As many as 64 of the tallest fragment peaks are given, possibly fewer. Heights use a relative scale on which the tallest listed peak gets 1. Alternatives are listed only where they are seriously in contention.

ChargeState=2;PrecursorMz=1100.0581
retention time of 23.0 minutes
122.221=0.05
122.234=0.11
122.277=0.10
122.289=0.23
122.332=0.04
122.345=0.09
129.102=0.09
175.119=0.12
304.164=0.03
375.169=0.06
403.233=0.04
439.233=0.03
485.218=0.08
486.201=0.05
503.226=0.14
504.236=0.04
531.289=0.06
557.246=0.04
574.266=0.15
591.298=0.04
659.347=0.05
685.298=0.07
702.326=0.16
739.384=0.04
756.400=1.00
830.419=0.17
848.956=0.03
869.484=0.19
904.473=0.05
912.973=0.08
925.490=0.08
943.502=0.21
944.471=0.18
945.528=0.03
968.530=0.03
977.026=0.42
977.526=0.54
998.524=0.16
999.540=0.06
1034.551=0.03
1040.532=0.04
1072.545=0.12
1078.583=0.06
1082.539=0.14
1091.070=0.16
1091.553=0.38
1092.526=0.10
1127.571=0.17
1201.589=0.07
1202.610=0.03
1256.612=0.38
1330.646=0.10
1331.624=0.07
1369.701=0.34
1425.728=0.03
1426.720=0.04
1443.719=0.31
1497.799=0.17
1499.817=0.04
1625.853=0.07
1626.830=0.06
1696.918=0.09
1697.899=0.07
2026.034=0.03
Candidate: MDKQAQKIEEEIPGAQVER
Posterior probability: 99%
Calculated mass: 2198.1001 Da
Precursor error: +0.7 ppm
Bond coverage: 16 of 18
Protein: OmpA/MotB domain protein (Celly_1728, F0RBD0)
Residues: 83-101
Organism: Cellulophaga lytica
Residues the ladder does not order: M1-D2, G14-A15
Peak assignments:
y_1 175.119
y_2 304.164
b_3 375.169
y_3 403.233
b_4-H2O 485.218
b_4-NH3 486.201
b_4 503.226
y_4 531.289
b_5-NH3 557.246
b_5 574.266
y_6 659.347
b_6-NH3 685.298
b_6 702.326
y_7 756.400
b_7 830.419
y_15++ 848.956
y_8 869.484
y_16-NH3++ 904.473
y_16++ 912.973
b_8-H2O 925.490
b_8 943.502
y_17++ 977.026
y_17++ isotope 977.526
y_9 998.524
b_9 1072.545
precursor-NH3++ 1091.553
y_10 1127.571
b_10 1201.589
y_11 1256.612
b_11 1330.646
y_12 1369.701
b_12 1443.719
y_13 1497.799
y_14 1625.853

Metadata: The study's record names Cellulophaga lytica and Pseudosulfitobacter pseudonitzschiae. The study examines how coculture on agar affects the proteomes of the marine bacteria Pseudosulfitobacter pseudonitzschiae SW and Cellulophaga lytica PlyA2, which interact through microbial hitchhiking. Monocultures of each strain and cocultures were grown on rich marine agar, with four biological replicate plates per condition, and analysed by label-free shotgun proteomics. Conditions of this sample: material: cells from agar colonies; medium: RMAR agar (1.2% agar). The protease here was trypsin. Instrument: Orbitrap Exploris 480 (fragmentation by HCD).